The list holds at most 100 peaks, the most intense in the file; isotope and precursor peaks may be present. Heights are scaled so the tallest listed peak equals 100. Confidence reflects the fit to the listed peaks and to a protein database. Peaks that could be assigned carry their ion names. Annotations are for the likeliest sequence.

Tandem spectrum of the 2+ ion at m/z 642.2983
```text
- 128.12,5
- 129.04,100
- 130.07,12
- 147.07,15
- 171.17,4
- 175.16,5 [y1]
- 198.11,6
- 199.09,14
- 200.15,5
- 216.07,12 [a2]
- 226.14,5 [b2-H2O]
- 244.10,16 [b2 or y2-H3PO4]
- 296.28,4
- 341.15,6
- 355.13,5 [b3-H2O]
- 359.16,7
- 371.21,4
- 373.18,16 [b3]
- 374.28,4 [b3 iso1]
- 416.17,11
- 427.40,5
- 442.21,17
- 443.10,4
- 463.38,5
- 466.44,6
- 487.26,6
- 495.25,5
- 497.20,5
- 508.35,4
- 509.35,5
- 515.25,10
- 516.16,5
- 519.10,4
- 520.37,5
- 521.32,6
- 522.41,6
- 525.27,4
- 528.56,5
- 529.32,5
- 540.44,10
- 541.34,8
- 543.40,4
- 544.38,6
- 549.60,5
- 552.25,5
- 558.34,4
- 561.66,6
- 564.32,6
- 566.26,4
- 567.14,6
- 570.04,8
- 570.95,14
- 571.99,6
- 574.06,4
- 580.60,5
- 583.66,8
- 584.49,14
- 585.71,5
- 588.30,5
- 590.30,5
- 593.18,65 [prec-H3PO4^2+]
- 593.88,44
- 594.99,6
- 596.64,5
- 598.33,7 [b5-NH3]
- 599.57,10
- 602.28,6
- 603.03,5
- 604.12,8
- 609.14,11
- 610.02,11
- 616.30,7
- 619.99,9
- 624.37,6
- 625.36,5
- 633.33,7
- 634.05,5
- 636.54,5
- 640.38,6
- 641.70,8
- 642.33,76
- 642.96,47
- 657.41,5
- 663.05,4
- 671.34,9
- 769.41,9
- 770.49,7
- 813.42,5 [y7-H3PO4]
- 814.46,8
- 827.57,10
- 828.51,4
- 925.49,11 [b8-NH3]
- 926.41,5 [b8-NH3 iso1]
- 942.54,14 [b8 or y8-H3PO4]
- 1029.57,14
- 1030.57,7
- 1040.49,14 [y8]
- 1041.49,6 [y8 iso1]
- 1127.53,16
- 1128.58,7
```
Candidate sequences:
1. KDEEIIDVS(ph)R: 80%
2. DKDQT(ph)ILENK: 10%
Precursor neutral mass: 1282.582 Da

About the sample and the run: The biological material was derived from Homo sapiens. Sample details: material: fresh frozen brain tissue; clinical group: normal brain. Recorded on Orbitrap Fusion Lumos. Fragment masses are of low resolution, good to about 0.5 m/z.